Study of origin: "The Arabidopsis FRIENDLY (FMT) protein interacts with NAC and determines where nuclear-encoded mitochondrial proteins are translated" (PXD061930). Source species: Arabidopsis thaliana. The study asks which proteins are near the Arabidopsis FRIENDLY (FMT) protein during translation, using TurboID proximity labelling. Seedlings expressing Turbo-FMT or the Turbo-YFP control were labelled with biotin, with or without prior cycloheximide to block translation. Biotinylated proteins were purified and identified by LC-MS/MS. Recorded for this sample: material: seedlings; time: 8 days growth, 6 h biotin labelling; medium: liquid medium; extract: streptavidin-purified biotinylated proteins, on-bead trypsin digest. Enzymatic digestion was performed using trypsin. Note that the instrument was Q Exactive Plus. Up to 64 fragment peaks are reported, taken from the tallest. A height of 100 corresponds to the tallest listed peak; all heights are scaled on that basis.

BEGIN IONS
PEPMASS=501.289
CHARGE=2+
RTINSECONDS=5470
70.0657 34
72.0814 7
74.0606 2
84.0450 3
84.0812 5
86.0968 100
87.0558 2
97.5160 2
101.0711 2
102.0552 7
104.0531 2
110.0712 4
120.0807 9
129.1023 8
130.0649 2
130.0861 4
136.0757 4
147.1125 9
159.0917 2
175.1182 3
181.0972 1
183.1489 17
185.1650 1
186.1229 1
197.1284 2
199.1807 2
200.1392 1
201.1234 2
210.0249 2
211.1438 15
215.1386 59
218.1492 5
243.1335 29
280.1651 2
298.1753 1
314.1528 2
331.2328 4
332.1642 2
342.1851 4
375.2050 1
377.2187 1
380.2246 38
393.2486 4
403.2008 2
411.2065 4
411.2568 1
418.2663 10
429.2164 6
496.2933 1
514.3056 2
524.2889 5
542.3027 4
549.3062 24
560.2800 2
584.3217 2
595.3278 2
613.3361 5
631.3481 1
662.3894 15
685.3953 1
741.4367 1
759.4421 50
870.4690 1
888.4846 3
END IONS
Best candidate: IEPLMSLAK (0.99)
Matched intensity: 85%; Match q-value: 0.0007; Measured neutral mass: 1000.563 Da; Order not fixed by the main ion series: none
Explained peaks: immonium P 70.07, immonium E-H2O 84.05, immonium K-NH3 84.08, immonium L/I 86.10, immonium E 102.06, immonium M 104.05, y1-H2O 129.10, y1-NH3 130.09, y1 147.11, PL-CO internal 183.15, y2-H2O 200.14, y2-NH3 201.12, PL internal 211.14, a2 215.14, y2 218.15, b2 243.13, LMS-H2O internal 314.15, y3 331.23, LMS internal 332.16, PLM internal 342.19, y7++ 380.22, MSLA internal 403.20, y4 418.27, PLMS internal 429.22, PLMSL internal 542.30, y5 549.31, PLMSLA internal 613.34, y6 662.39, y7-H2O 741.44, y7 759.44, y8-H2O 870.47, y8 888.48